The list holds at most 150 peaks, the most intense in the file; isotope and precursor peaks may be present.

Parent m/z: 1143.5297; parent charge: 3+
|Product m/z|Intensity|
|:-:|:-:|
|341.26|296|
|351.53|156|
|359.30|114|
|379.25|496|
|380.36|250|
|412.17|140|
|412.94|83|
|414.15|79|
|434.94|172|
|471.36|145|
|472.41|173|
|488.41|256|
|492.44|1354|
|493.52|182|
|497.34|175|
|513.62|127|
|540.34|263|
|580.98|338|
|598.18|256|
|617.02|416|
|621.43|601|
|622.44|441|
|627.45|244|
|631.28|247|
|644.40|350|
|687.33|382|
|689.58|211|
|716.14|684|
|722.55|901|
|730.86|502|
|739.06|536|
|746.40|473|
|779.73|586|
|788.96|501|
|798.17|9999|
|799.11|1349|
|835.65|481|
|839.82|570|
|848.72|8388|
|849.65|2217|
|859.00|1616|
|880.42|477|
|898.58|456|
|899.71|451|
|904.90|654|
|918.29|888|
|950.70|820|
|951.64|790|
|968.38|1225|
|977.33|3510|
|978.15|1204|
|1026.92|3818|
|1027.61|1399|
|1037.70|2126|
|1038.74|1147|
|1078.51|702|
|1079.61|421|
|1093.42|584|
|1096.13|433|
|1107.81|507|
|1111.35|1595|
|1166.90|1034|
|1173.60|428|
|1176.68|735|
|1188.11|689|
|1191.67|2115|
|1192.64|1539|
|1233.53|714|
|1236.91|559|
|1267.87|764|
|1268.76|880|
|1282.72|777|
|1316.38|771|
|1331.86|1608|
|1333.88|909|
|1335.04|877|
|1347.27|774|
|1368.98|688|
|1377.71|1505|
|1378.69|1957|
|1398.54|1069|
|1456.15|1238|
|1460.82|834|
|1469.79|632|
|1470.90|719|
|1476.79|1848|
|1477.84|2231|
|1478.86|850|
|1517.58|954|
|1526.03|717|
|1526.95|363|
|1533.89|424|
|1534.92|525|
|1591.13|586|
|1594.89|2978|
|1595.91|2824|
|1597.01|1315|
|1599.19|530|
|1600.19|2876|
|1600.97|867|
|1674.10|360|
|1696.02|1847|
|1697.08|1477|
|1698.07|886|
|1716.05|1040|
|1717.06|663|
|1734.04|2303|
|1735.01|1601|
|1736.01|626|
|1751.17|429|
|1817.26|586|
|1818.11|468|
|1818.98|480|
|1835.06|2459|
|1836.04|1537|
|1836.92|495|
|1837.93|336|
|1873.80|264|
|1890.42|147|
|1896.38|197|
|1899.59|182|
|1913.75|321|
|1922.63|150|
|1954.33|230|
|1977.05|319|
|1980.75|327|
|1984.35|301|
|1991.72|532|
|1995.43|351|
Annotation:
492.44: y4
621.43: y5
722.55: y6
835.65: y7
950.70: y8
1037.70: y9
1267.87: y11
1594.89: y14
798.17: y14^2
1696.02: y15
848.72: y15^2
977.33: y18^2
1026.92: y19^2
1333.88: y24^2
488.41: b5
1078.51: b10
1191.67: b11
1377.71: b12
1476.79: b13
1533.89: b14
1734.04: b16
1835.06: b17
918.29: b17^2
1526.03: b28^2
746.40: b7-NH3
1173.60: b11-H2O
493.52: y4 13C
1038.74: y9 13C
1079.61: b10 13C
1192.64: b11 13C
1595.91: y14 13C
1697.08: y15 13C
1735.01: b16 13C
1836.04: b17 13C
Rank 1: [Acetyl]-ADDSGFQSNNLWVGSLTPETTESDLTELFGR
Match confidence: 75%

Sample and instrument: Organism of origin: Arabidopsis thaliana. The digesting enzyme was trypsin. Acquisition instrument: LTQ Orbitrap Velos. Fragment m/z values are accurate only to about 0.5.